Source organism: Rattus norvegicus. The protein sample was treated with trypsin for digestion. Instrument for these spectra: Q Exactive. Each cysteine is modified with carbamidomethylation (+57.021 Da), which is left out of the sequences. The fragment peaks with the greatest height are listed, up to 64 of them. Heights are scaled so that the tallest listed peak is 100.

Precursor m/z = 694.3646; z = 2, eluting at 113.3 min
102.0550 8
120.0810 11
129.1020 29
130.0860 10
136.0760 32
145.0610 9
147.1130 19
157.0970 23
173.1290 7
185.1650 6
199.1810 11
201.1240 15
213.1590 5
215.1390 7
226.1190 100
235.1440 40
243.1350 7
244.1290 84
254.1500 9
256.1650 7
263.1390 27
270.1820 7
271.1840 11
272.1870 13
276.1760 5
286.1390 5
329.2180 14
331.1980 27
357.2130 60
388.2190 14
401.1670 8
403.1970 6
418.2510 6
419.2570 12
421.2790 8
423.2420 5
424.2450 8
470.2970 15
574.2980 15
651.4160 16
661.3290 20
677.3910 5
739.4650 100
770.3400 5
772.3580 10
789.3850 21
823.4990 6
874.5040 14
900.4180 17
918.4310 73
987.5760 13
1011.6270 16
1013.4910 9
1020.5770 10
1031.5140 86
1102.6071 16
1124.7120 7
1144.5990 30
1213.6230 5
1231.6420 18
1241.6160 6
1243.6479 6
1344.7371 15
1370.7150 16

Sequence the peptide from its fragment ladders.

Precursor record: m/z 694.3646 | charge 2+ | neutral mass 1386.715 Da.

y ladder as read from the C-terminus, with water plus a proton (19.018) as the base:
y1 147.1130: +128.0952 = K
y3 331.1980: +184.0850 = possibly P + S
y4 388.2190: +57.0210 = G
y5 574.2980: +186.0790 = W
y6 661.3290: +87.0310 = S
y7 789.3850: +128.0560 = Q
y8 918.4310: +129.0460 = E
y9 1031.5140: +113.0830 = L/I
y10 1144.5990: +113.0850 = L/I
Remaining mass between the last y ion and MH+: 243.12 = possibly D + K, or R + S

The b ions, taken from the N-terminus, build up from a proton (1.007):
b 145.0610: +144.0537 = possibly G + S
b 244.1290: +99.0680 = V
b 357.2130: +113.0840 = L/I
b 470.2970: +113.0840 = L/I
b 1241.6160: +771.3190 = an unassigned stretch
Between the last b ion and the whole peptide (MH+ - H2O): 128.10 = K

These singly charged ions give only part of the sequence: <gap 144.0537>VLLEQSWG<gap 184.0850>K. L is written for L/I.

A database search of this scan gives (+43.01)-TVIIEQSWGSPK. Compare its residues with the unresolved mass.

(+43.01)-T weighs 144.053, for the gap of 144.0537.
SP weighs 184.085, for the gap of 184.0850.
The whole peptide comes to 1386.714 Da, against 1386.715 measured.

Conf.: very likely
Peak labels: 147.1130 (y1+), 331.1980 (y3+), 388.2190 (y4+), 574.2980 (y5+), 661.3290 (y6+), 789.3850 (y7+), 918.4310 (y8+), 1031.5140 (y9+), 1144.5990 (y10+), 145.0610 (b1+), 244.1290 (b2+), 357.2130 (b3+), 470.2970 (b4+), 1241.6160 (b11+), 129.1020 (y1-H2O+), 130.0860 (y1-NH3+), 772.3580 (y7-NH3+), 900.4180 (y8-H2O+), 226.1190 (b2-H2O+), 329.2180 (a3+), 1213.6230 (a11+), 185.1650 (internal VI-CO), 213.1590 (internal VI), 215.1390 (internal IE-CO), 243.1350 (internal IE), 102.0550 (immonium E)